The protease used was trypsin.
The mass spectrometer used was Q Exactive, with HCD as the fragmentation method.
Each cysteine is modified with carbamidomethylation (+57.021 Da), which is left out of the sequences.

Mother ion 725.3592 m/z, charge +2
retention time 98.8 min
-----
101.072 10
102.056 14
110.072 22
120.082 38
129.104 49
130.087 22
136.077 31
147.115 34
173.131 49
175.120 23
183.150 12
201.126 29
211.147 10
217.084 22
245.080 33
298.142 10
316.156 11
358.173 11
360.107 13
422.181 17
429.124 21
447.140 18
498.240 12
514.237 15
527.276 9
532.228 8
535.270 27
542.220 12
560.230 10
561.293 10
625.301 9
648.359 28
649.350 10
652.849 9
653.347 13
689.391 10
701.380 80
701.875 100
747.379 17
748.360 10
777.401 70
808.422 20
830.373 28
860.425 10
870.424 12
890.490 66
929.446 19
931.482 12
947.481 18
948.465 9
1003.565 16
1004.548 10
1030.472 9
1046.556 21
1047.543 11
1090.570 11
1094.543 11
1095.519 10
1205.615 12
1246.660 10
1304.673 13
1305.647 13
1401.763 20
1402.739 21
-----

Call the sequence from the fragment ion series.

In neutral form, the 2+ precursor at m/z 725.3592 has a mass of 1448.704 Da.

Reading the y ions from the C-terminus, with water plus a proton (19.018) as the start:
y1 175.120: +156.102 = R
y3 422.181: +247.061 = tentatively C(+57.02) + S, order unknown
y4 535.270: +113.089 = L/I
y5 648.359: +113.089 = L/I
y6 777.401: +129.042 = E
y7 890.490: +113.089 = L/I
y8 1003.565: +113.075 = L/I
y10 1205.615: +202.050 = tentatively D + S, order unknown
Going from the last y ion to the whole peptide (MH+): 244.10 = tentatively M(+15.99) + P, order unknown

We read the b series from the N-terminus, starting from a proton (1.007):
b2 245.080: +244.073 = tentatively D + E, or M(+15.99) + P, order unknown
b3 360.107: +115.027 = D
b4 447.140: +87.033 = S
b5 560.230: +113.090 = L/I

Result: [gap 244.073]DSLLELL[gap 247.061]R, incomplete where a mass is shown. L stands for leucine or isoleucine, which have the same mass.

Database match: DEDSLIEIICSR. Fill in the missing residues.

The gap of 244.073 is DE, calculated 244.070.
The gap of 247.061 is C(+57.02)S, calculated 247.063.
Whole peptide: calculated 1448.682 Da, measured 1448.704.

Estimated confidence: high
Identified fragments: immonium E = 102.056, y(1) = 175.120, a(2) = 217.084, b(2) = 245.080, int DSL-H2O = 298.142, int DSL = 316.156, b(3) = 360.107, y(3) = 422.181, b(4)-H2O = 429.124, b(4) = 447.140, a(5) = 532.228, y(4) = 535.270, b(5)-H2O = 542.220, b(5) = 560.230, y(5) = 648.359, y(6) = 777.401, y(7) = 890.490, y(8) = 1003.565, y(10) = 1205.615